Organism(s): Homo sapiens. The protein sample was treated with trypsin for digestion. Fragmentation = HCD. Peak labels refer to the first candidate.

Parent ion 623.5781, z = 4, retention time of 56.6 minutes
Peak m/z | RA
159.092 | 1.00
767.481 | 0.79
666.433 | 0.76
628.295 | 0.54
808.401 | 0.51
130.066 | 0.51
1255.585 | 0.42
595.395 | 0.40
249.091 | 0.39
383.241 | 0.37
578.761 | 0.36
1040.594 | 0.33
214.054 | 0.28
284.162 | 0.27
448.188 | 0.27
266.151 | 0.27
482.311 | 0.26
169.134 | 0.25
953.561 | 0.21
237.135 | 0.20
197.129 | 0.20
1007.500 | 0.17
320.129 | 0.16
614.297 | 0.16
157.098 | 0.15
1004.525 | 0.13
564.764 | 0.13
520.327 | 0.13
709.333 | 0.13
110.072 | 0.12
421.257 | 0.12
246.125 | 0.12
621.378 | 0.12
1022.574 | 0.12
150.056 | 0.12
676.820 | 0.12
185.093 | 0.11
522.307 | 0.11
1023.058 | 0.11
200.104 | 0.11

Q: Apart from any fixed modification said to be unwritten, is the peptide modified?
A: Affirmative: oxidation on M2.

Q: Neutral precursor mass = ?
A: 2490.283 Da = 4 × (m/z − 1.00728).

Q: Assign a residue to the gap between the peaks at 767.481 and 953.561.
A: Observed 186.080, residue mass 186.079, matched to tryptophan (W).

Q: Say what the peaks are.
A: {"y3 +HVK": 383.24, "y4 +V": 482.31, "y5 +L": 595.40, "y6 +A": 666.43, "y7 +T": 767.48, "y8 +W": 953.56, "y9 +S": 1040.59, "b2 +TM[Oxidation]": 249.09, "b3 +A": 320.13, "b4 +Q": 448.19, "b10^2+": 578.76, "b11 +V": 1255.59, "b11^2+": 628.30, "b12^2+ +P": 676.82, "b2-64": 185.09, "int. PV-28": 169.13, "int. PV": 197.13, "int. AQ": 200.10, "int. VH": 237.14, "int. PVS-18": 266.15, "int. PVS": 284.16, "int. ALVH": 421.26, "int. PPVHDY": 709.33, "imm(H)": 110.07, "imm(W)": 159.09}

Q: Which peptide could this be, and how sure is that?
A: TM[Oxidation]AQPPVHDYVPVSWTALVHVK, very high, 99%